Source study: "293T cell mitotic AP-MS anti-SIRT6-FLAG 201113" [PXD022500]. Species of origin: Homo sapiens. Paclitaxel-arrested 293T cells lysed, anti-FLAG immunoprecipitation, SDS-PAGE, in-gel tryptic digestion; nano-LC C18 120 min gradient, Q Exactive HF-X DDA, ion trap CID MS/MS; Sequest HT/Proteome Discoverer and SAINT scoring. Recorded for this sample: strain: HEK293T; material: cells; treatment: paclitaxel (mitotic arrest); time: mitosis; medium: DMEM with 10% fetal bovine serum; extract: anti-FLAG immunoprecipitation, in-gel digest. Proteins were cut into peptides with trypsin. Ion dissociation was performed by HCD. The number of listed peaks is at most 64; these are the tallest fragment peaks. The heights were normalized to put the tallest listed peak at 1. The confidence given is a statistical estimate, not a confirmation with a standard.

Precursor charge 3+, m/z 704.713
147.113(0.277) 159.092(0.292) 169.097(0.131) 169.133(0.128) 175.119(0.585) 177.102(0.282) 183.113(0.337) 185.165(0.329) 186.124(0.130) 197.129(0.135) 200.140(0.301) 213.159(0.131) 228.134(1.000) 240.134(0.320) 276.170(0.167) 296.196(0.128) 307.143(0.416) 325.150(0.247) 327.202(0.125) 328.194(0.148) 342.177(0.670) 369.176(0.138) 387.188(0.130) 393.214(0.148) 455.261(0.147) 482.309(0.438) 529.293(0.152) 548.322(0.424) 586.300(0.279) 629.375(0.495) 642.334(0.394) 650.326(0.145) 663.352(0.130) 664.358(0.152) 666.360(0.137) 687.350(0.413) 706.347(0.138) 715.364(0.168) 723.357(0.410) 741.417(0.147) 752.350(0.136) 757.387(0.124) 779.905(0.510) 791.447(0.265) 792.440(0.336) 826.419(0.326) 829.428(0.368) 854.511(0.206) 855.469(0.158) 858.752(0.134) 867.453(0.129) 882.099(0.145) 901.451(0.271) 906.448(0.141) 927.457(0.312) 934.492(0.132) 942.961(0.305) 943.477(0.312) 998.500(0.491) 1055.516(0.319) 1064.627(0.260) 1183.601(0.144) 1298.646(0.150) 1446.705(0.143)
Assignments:
ion	m/z
y1	147.11
a2	200.14
b2	228.13
y2	307.14
b3-NH3	325.15
NLV internal	327.20
b3	342.18
b4	455.26
y4	548.32
y5	663.35
y11^2+	723.36
y12^2+	779.91
y6	826.42
y13^2+	829.43
y7	927.46
y15-NH3^2+	934.49
y8	998.50
y9	1183.60
y10	1298.65
Best candidate: LNNLVLFDK[+57.0215]ATYDKLC[+57.0215]K
Assignment confidence: more likely than not
Runners-up: LNNLVLFD[+57.0215]KATYDKLC[+57.0215]K (less likely)